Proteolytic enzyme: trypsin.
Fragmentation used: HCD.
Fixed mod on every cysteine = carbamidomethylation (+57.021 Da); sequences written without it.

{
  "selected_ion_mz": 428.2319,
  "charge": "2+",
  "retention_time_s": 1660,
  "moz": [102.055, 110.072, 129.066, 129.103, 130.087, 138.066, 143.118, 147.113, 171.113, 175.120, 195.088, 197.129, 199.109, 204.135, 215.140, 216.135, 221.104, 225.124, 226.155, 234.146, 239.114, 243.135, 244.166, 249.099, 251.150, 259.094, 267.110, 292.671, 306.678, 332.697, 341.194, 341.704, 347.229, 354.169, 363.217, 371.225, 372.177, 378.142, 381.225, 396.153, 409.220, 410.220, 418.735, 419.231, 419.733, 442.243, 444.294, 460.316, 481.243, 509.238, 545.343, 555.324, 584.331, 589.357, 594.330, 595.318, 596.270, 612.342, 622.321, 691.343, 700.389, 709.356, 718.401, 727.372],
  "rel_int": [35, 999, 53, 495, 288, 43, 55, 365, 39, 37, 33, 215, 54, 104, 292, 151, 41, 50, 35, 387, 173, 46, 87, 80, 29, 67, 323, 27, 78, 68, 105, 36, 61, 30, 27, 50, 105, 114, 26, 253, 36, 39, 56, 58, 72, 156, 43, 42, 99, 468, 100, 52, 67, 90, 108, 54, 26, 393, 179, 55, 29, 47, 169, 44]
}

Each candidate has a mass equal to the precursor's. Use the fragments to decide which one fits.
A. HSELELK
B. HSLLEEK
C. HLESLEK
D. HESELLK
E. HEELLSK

Option: E; peptide: HEELLSK. The number of matched b and y ions is 4 for A, 3 for B, 4 for C, 6 for D and 11 for E.

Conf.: 99%
Peak labels: 102.06 -> immonium E | 110.07 -> immonium H | 129.10 -> y1-H2O | 130.09 -> y1-NH3 | 147.11 -> y1 | 215.14 -> EL-CO internal | 216.14 -> y2-H2O | 225.12 -> EL-H2O internal | 234.15 -> y2 | 239.11 -> a2 | 243.14 -> EL internal | 249.10 -> b2-H2O | 259.09 -> EE internal | 267.11 -> b2 | 347.23 -> y3 | 354.17 -> EEL-H2O internal | 372.18 -> EEL internal | 378.14 -> b3-H2O | 396.15 -> b3 | 419.23 -> prec-H2O²⁺ | 460.32 -> y4 | 481.24 -> a4 | 509.24 -> b4 | 589.36 -> y5 | 594.33 -> a5 | 622.32 -> b5 | 691.34 -> b6-H2O | 700.39 -> y6-H2O | 709.36 -> b6 | 718.40 -> y6